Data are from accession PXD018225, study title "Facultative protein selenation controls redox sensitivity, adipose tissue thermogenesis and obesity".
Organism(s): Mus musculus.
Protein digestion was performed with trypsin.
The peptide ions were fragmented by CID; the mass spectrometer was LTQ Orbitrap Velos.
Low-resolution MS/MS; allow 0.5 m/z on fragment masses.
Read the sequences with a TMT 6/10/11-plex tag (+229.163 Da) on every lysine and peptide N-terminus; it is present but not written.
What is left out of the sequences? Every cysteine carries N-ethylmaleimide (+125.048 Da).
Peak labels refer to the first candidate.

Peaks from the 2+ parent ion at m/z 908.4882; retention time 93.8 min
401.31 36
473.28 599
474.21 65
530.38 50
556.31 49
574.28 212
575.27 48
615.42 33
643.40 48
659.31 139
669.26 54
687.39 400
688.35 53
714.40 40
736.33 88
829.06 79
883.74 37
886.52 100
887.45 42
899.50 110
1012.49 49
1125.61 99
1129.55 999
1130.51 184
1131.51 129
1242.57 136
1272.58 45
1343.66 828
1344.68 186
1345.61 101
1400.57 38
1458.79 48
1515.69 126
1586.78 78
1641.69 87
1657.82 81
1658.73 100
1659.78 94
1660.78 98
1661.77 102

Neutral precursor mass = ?
Take the m/z, subtract 1.00728, multiply what remains by 2, and you get 1814.962 Da.

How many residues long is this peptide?
Length: 14 residues.

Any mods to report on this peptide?
No, none.

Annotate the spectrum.
1129.55 -> y_9; 1242.57 -> y_10 +I; 1343.66 -> y_11 +T; 1458.79 -> y_12 +D; 1515.69 -> y_13 +G; 473.28 -> b_3 +AGD; 574.28 -> b_4 +T; 687.39 -> b_5 +I; 1012.49 -> b_7 +PC; 1125.61 -> b_8 +I; 1272.58 -> b_9 +F; 1400.57 -> b_10 +Q; 1641.69 -> b_13 +AVA; 556.31 -> b_4-18; 669.26 -> b_5-18; 659.31 -> a_5; 899.50 -> precursor-18^2; 474.21 -> b_3 iso1; 575.27 -> b_4 iso1; 688.35 -> b_5 iso1; 1130.51 -> y_9 iso1; 1344.68 -> y_11 iso1

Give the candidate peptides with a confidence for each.
AGDTIPCIFQAVAR
Certainty: 99%

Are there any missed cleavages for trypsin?
Missed sites: 0.

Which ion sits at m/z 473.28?
The ion b_3 accounts for m/z 473.28: the first 3 residues (AGD), charge 1+.

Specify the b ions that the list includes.
b3, b4, b5, b7, b8, b9, b10 and b13.